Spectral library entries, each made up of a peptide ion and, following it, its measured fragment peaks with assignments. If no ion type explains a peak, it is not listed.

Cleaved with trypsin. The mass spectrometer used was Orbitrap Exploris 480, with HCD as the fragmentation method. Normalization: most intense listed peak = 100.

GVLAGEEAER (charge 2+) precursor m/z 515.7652
112.087 3 immonium R-NH3
129.103 43 a2
157.098 17 b2
157.134 43 int. LA-CO
158.093 2 y1-NH3
159.077 2 int. GE-CO
175.120 18 y1
185.129 24 int. LA
187.073 2 int. GE
242.150 4 int. LAG
270.182 27 b3
341.220 2 b4
375.199 6 y3
381.179 2 y7++
437.719 3 y8++
633.283 6 y5
690.310 100 y6
743.339 3 y7-H2O
761.347 89 y7
874.429 30 y8
Match probability: 0.99

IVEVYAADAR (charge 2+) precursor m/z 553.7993
102.055 8 immonium E
129.114 6 immonium R
136.076 20 immonium Y
175.120 22 y1
185.166 67 a2
213.161 41 b2
246.158 35 y2
342.203 24 b3
421.175 6 int. YAAD
432.224 12 y4
503.259 23 y5
545.282 12 parent-NH3++
666.324 62 y6
765.393 37 y7
876.431 9 y8-H2O
894.436 100 y8
993.508 16 y9
Match probability: 0.99